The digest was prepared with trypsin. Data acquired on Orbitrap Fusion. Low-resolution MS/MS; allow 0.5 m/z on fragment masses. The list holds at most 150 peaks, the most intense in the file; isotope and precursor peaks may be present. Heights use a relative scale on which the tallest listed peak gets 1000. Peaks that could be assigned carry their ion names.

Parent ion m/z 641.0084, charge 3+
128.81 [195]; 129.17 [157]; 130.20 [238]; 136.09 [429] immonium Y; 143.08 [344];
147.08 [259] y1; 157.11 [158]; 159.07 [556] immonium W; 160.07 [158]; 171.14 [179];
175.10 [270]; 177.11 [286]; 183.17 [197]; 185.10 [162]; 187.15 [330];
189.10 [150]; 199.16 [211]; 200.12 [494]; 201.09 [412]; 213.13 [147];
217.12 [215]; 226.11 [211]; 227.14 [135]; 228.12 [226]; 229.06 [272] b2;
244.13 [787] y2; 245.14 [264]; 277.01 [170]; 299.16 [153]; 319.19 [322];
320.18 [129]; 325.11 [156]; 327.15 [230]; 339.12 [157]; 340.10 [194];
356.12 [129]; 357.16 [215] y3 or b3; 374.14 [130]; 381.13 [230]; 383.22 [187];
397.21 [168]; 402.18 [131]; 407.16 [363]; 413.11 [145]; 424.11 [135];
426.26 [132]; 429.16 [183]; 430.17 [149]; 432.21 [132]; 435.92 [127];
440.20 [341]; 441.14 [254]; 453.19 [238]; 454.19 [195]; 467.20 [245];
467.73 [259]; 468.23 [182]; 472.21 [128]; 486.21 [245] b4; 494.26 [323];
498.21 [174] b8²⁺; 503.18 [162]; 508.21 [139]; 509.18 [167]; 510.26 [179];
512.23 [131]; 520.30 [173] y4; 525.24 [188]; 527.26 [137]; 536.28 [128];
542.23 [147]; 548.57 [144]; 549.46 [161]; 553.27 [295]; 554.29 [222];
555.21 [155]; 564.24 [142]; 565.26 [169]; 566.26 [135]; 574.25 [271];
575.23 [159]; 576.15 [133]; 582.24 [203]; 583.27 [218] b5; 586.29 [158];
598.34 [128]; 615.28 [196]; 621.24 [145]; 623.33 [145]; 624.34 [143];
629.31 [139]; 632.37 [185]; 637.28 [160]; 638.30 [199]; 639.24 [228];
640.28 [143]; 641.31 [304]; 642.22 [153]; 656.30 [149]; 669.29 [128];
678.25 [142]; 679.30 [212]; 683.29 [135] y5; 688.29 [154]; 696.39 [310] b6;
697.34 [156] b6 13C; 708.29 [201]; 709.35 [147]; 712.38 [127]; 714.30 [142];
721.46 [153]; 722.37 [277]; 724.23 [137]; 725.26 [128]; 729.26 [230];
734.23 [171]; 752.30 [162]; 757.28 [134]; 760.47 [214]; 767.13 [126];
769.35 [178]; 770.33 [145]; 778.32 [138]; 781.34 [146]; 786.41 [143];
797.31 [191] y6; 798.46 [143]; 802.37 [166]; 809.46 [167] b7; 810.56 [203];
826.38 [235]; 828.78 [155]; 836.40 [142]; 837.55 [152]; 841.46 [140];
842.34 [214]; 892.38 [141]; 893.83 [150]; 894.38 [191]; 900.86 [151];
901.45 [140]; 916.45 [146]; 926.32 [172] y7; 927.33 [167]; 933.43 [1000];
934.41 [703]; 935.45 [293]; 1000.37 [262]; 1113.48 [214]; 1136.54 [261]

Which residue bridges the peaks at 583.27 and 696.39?
Spacing 113.12 -> leucine or isoleucine (L/I), residue mass 113.08.

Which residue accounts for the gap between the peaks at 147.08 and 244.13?
The gap equals 97.05 and corresponds to proline (P), which has a residue mass of 97.05.

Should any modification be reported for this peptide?
No, none.

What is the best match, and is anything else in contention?
IDKEPLLWENYYLPK [99%]

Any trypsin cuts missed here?
Missed sites: 1, after K3.